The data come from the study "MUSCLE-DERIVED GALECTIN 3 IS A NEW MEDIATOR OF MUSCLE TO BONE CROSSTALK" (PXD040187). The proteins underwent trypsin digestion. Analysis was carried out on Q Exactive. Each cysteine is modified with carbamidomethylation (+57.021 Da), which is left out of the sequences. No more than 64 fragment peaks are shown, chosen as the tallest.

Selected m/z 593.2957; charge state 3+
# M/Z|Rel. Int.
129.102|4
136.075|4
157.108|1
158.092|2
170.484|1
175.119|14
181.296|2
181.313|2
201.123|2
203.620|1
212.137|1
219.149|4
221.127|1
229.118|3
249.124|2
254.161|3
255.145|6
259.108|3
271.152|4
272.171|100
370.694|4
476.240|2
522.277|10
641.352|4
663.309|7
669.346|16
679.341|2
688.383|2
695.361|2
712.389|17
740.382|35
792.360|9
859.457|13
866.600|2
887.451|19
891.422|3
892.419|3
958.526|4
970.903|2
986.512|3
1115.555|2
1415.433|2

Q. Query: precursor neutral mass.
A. (m/z − 1.00728) × 3 = 1776.865 Da.

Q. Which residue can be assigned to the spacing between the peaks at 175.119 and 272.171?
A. gap=97.052; residue=proline (P); residue mass=97.053

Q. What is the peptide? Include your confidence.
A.
- RNPPGFAFVEFEDPR	0.99

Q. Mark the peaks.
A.
- 175.119: y(1)
- 272.171: y(2)
- 663.309: y(5)
- 891.422: y(7)
- 271.152: b(2)
- 522.277: b(5)
- 669.346: b(6)
- 740.382: b(7)
- 370.694: b(7)++
- 887.451: b(8)
- 986.512: b(9)
- 1115.555: b(10)
- 157.108: y(1)-H2O
- 158.092: y(1)-NH3
- 254.161: y(2)-H2O
- 255.145: y(2)-NH3
- 641.352: a(6)
- 712.389: a(7)
- 859.457: a(8)
- 958.526: a(9)
- 201.123: int VE-CO
- 229.118: int VE
- 892.419: y(7) 13C

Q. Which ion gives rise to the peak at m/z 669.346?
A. mz=669.346; ion=b(6); description=the first 6 residues (RNPPGF), charge 1+

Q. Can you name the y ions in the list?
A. y1, y2, y5 and y7.

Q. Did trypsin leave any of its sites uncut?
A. Cleavage did not occur after R1; the total is 1.